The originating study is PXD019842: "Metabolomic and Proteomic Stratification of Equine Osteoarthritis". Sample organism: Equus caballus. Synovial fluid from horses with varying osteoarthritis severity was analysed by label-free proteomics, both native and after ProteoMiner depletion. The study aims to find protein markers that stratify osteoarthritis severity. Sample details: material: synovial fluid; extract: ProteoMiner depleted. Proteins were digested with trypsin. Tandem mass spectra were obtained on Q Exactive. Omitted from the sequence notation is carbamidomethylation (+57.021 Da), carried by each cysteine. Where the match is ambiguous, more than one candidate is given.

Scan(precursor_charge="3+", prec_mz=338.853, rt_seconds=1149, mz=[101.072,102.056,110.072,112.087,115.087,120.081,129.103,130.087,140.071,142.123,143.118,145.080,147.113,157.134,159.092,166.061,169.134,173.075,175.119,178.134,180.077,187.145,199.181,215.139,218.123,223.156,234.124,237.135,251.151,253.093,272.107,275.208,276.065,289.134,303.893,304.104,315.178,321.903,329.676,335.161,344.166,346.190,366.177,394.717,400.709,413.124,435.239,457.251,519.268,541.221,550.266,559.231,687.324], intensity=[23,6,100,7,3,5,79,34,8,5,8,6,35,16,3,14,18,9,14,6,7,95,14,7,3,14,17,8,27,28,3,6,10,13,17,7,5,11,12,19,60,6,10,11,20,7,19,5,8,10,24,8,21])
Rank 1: TLLHDCKK
Assignment confidence: secure
Chemical formula: C43H75N13O13S
Monoisotopic mass: 1013.5328 Da
Measured neutral mass: 1013.537 Da
Order not shown by the fragments: none
Annotated peaks: 110.072 imm(H), 129.103 y1-H2O, 130.087 y1-NH3, 147.113 y1, 187.145 a2, 215.139 b2, 218.123 y3++, 223.156 int LH-CO, 251.151 int LH, 253.093 int HD, 275.208 y2, 276.065 int DC, 289.134 int CK, 335.161 y5-H2O++, 344.166 y5++, 366.177 int LHD, 400.709 y6++, 413.124 int HDC, 435.239 y3, 457.251 y7++, 541.221 int HDCK, 550.266 y4, 687.324 y5